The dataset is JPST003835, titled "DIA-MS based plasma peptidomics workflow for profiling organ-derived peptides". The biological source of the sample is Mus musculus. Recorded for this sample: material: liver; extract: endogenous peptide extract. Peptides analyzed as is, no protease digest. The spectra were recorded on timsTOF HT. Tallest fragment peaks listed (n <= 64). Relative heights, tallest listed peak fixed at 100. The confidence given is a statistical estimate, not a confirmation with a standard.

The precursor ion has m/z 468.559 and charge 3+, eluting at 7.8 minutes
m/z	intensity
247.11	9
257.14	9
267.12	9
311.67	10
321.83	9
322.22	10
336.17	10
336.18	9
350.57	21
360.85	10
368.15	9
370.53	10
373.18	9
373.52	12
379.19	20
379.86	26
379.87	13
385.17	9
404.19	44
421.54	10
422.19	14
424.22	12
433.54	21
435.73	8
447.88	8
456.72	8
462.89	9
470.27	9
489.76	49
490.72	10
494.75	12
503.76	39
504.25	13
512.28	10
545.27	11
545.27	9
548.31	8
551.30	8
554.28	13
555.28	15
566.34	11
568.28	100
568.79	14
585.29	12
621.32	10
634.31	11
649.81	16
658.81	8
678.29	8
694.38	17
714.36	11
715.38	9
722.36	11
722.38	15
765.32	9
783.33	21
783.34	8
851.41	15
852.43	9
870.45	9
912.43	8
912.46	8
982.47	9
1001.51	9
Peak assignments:
  257.14 a2
  267.12 b2-H2O
  404.19 b3-H2O
  422.19 b3
  494.75 b8-H2O(2+)
  503.76 b8(2+)
  568.28 b9(2+)
  621.32 b5
  649.81 b10(2+)
  765.32 y6-H2O
  783.33 y6
  982.47 y8
Top hit: HFHAKFTHEYS (prob. 0.99)
Elemental formula: C66H86N18O17 | Matched intensity: 32% | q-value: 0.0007 | Residues whose order the peaks leave open: H1-H3, A4-K5, F6-H8